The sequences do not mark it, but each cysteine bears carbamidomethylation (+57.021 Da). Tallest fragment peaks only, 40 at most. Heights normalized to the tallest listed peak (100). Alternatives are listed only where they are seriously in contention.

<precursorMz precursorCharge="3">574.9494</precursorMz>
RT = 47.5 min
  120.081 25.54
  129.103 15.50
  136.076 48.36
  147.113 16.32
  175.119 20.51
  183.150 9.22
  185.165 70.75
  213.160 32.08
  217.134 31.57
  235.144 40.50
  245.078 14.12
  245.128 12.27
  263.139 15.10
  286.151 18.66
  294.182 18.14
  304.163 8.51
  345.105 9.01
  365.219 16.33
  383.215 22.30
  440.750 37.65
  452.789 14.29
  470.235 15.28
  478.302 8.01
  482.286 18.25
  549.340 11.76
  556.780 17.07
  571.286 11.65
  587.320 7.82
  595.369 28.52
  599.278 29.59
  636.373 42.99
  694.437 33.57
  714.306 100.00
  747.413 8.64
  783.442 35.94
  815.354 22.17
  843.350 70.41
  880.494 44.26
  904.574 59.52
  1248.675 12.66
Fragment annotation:
147.113: y1 +K
294.182: y2 +F
365.219: y3 +A
478.302: y4 +L
549.340: y5 +A
636.373: y6 +S
783.442: y7 +F
880.494: y8 +P
440.750: y8++
286.151: b2 +RE
470.235: b4 +PS
599.278: b5 +E
714.306: b6 +D
843.350: b7 +E
129.103: y1-H2O
383.215: y7-H2O++
571.286: a5
815.354: a7
217.134: internal PF-CO
245.078: internal ED
245.128: internal PF
587.320: internal PFSALA
120.081: imm(F)
Candidate sequences:
1) REPSEDEPFSALAFK: very high
Chemical formula: C77H115N19O26; Mass error: +0.2 ppm; Intensity explained: 58%; From protein: Elongation factor G (fusA, Q0RRS4); Species: Frankia alni

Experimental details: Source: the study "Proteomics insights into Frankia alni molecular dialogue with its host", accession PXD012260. Sample origin: Frankia alni ACN14a. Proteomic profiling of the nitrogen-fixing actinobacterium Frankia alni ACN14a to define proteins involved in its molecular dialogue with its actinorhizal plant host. Digest: trypsin. The instrument used was Q Exactive.